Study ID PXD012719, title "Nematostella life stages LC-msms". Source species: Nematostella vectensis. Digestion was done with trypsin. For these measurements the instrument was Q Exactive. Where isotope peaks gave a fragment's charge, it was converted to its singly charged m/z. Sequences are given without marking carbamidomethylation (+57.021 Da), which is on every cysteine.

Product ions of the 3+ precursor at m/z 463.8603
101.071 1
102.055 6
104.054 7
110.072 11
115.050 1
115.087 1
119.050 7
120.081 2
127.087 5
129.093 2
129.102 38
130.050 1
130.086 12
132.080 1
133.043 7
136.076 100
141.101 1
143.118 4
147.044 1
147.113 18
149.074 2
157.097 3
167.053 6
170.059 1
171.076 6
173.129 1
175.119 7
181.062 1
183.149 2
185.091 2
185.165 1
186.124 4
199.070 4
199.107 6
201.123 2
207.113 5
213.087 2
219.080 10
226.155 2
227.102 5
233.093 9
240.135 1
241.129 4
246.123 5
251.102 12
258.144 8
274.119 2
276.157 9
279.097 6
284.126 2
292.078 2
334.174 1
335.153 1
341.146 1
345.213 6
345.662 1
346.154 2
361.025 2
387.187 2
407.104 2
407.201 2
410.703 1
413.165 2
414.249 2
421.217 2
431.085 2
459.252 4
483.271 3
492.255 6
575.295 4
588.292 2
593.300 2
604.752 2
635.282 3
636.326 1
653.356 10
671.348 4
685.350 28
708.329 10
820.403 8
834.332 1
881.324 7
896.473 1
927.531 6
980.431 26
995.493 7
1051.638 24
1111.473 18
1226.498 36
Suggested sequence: YDMCGKTEEEK
Chance of being right: 99%
Theoretical neutral mass: 1388.5588 Da
Precursor mass error: +0.2 ppm
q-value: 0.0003
Protein match: glutathione transferase (NEMVEDRAFT_v1g184426, A7S183)
Position in protein: 82-92
Taxon: Nematostella vectensis
Observed mass: 1388.559 Da
Peak identities:
  136.076 immonium Y
  129.102 y1-H2O
  1226.498 y10
  980.431 y8
  147.113 y1
  1111.473 y9
  130.086 y1-NH3
  251.102 a2
  276.157 y2
  820.403 y7
  258.144 y2-H2O
  104.054 immonium M
  133.043 immonium C(cam)
  102.055 immonium E
  279.097 b2
  186.124 int(GK)
  635.282 y5
  604.752 y10-H2O^2
  387.187 y3-H2O
  292.078 int(MC)
  407.104 int(DMC)
  346.154 int(CGK)
  410.703 y7^2